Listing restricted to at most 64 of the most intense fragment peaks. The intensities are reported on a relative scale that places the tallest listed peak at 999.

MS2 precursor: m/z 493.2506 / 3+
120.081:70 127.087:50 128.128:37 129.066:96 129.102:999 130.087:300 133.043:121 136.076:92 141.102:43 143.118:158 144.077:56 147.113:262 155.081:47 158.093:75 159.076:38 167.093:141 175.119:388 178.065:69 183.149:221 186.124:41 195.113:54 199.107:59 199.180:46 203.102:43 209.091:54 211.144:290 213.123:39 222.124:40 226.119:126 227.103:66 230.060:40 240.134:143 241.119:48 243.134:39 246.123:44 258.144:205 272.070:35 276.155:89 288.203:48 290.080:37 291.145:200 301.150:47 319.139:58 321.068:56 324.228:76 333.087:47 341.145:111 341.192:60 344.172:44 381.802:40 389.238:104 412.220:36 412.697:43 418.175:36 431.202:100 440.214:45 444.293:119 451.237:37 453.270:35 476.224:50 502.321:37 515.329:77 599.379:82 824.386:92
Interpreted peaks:
y1-H2O 129.102
y1-NH3 130.087
y1 147.113
a2 183.149
b2 211.144
y2 341.192
y6++ 412.697
y3-H2O 451.237
y6 824.386
Best match: LPENVTPEEQH[Carbamidomethyl]K - 40%
Measured neutral mass: 1476.730 Da

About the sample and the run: Protease for the digest: trypsin. Spectra were recorded on Q Exactive HF using HCD fragmentation.